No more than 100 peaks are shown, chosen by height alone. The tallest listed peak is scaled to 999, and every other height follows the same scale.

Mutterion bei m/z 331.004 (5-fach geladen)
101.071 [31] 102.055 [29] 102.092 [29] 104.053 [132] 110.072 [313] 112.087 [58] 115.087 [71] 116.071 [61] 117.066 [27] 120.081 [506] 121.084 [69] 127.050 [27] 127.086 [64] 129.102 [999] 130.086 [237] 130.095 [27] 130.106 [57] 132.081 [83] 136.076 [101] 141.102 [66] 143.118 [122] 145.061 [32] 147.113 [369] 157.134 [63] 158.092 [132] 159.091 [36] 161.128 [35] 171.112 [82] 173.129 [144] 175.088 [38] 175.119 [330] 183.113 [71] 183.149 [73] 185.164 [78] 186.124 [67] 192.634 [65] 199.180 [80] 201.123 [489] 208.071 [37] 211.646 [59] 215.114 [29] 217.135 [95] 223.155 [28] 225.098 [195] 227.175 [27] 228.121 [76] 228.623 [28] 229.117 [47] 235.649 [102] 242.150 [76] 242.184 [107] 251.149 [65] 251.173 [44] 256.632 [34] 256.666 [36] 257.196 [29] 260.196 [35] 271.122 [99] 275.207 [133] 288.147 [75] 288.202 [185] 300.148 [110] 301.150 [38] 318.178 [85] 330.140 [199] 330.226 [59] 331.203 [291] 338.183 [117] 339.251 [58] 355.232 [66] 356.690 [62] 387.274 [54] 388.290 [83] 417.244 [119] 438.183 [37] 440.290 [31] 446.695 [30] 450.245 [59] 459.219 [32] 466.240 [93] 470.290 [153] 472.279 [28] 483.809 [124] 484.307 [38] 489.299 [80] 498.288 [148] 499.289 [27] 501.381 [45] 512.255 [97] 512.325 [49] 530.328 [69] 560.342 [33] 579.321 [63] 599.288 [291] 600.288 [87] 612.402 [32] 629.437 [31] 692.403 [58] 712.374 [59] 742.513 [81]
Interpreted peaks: 147.11 y1 +K, 275.21 y2 +K, 388.29 y3 +I, 501.38 y4 +I, 629.44 y5 +Q, 742.51 y6 +I, 440.29 y7(2+) +H, 483.81 y8(2+) +S, 242.18 b2 +LK, 129.10 y1-H2O, 130.09 y1-NH3, 257.20 y2-H2O, 612.40 y5-NH3, 141.10 b3-H2O(2+), 101.07 immonium Q, 110.07 immonium H, 130.11 y1-H2O M+1, 484.31 y8(2+) M+1
Possible sequences: {"LKGSADLSHIQIIKK": "99%"}
PTMs: none | Chemical formula: C74H131N21O21 | Backbone bonds with an ion: 9 of 14 | Protein's organism: Neurospora crassa | Residues the ladder does not order: L1-K2, G3-L7

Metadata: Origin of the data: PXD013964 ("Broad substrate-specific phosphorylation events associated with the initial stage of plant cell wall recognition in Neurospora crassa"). This sample is of Neurospora crassa origin. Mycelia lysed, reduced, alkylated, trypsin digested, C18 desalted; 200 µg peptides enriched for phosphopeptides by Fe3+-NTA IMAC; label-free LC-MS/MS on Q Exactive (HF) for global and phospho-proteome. Sample details: strain: FGSC 2489; genotype: wild type; medium: Vogel's salts, pre-grown on 2% sucrose; treatment: glucomannodextrins; dose: 2 mM; time: 2 minute. Protease: trypsin.